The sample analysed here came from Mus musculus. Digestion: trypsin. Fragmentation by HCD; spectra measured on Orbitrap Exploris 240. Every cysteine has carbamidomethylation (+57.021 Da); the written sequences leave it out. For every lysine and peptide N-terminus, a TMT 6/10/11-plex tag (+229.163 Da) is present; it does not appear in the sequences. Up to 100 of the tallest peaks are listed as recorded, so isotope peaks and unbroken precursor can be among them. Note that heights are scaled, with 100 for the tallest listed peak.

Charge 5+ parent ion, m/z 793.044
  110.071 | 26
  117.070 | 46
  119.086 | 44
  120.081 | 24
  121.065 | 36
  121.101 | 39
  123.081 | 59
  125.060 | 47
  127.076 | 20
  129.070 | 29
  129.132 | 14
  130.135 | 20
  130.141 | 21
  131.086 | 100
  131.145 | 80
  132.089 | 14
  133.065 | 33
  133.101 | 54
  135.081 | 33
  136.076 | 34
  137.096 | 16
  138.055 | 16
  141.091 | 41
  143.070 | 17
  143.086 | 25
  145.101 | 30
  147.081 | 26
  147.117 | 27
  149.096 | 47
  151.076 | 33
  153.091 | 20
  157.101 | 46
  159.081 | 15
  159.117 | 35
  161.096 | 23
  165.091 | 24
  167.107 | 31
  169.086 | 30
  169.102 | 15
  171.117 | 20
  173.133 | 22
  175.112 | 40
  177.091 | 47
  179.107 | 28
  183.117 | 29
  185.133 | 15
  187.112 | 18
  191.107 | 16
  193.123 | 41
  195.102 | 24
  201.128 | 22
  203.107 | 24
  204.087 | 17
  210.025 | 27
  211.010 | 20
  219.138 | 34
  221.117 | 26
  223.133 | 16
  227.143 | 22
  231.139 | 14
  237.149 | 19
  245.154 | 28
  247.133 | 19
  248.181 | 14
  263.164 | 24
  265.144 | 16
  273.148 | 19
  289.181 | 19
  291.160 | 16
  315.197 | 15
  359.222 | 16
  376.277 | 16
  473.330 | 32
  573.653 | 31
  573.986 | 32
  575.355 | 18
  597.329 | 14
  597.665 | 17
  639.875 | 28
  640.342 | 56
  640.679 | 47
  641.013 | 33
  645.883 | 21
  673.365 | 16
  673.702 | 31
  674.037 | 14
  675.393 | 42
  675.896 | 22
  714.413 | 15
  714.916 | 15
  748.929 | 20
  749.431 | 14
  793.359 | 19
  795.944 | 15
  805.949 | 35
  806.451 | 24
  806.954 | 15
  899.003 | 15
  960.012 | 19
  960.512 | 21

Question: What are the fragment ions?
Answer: 131.145 is reporter ion, 640.342 is b12+++, 640.679 is b12+++ M+1, 675.393 is y8++, 805.949 is y10++, 136.076 is immonium Y, 641.013 is b12+++ M+2, 573.986 is b10+++ M+1, 673.702 is b13+++ M+1, 573.653 is b10+++, 639.875 is y7++, 110.071 is immonium H, 120.081 is immonium F, 806.451 is y10++ M+1, 675.896 is y8++ M+1, 645.883 is b7++, 960.512 is b12++ M+1, 130.141 is reporter ion, 748.929 is y9++, 130.135 is reporter ion, 960.012 is b12++, 575.355 is y6++, 597.665 is b11+++ M+1, 673.365 is b13+++, 376.277 is y1, 806.954 is y10++ M+2, 714.916 is b8++ M+1, 714.413 is b8++, 899.003 is y12++, 795.944 is b9++, 129.132 is reporter ion, 674.037 is b13+++ M+2, 749.431 is y9++ M+1, 597.329 is b11+++

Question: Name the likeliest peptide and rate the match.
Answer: FLEEAKNHYQAEVFSVNFAESEEAKK (good, 90%)

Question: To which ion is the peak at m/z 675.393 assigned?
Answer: Ion: y8++. m/z: 675.393. Corresponds to the last 8 residues (AESEEAKK), charge 2+.